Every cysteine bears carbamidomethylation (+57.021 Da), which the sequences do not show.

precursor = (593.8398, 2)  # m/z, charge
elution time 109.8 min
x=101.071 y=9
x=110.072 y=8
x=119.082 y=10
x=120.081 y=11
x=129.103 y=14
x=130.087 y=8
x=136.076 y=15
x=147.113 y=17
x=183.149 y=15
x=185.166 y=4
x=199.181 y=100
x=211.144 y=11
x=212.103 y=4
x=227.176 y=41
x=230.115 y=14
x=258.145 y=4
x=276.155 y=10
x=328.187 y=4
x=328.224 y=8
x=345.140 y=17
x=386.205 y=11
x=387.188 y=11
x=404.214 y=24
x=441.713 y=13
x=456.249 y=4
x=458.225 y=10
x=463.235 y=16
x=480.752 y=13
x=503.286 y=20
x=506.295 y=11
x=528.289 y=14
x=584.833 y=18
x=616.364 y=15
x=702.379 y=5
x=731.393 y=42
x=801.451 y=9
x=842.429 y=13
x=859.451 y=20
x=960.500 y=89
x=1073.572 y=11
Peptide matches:
- LITQDLVQEK	about even
- LLTQDLVQEK	about even
These differ only by I and L, which have the same mass.
Peak identities, taking the likeliest candidate:
x=101.071 y=9 "Q immonium"
x=110.072 y=8 "n/a"
x=119.082 y=10 "n/a"
x=120.081 y=11 "n/a"
x=129.103 y=14 "y1-H2O+"
x=130.087 y=8 "y1-NH3+"
x=136.076 y=15 "n/a"
x=147.113 y=17 "y1+"
x=183.149 y=15 "n/a"
x=185.166 y=4 "n/a"
x=199.181 y=100 "a2+"
x=211.144 y=11 "n/a"
x=212.103 y=4 "int(TQ-H2O)"
x=227.176 y=41 "b2+"
x=230.115 y=14 "int(TQ)"
x=258.145 y=4 "y2-H2O+"
x=276.155 y=10 "y2+"
x=328.187 y=4 "int(DLV)"
x=328.224 y=8 "b3+"
x=345.140 y=17 "int(TQD)"
x=386.205 y=11 "y3-H2O+"
x=387.188 y=11 "y3-NH3+"
x=404.214 y=24 "y3+"
x=441.713 y=13 "n/a"
x=456.249 y=4 "int(QDLV)"
x=458.225 y=10 "int(ITQD)"
x=463.235 y=16 "n/a"
x=480.752 y=13 "y8++"
x=503.286 y=20 "y4+"
x=506.295 y=11 "n/a"
x=528.289 y=14 "y9-H2O++"
x=584.833 y=18 "precursor-H2O++"
x=616.364 y=15 "y5+"
x=702.379 y=5 "n/a"
x=731.393 y=42 "y6+"
x=801.451 y=9 "n/a"
x=842.429 y=13 "y7-NH3+"
x=859.451 y=20 "y7+"
x=960.500 y=89 "y8+"
x=1073.572 y=11 "y9+"

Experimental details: The sample originates from Homo sapiens. Conditions of this sample: material: cell line; strain: IGROV1. Enzyme: trypsin. The fragments were produced by HCD.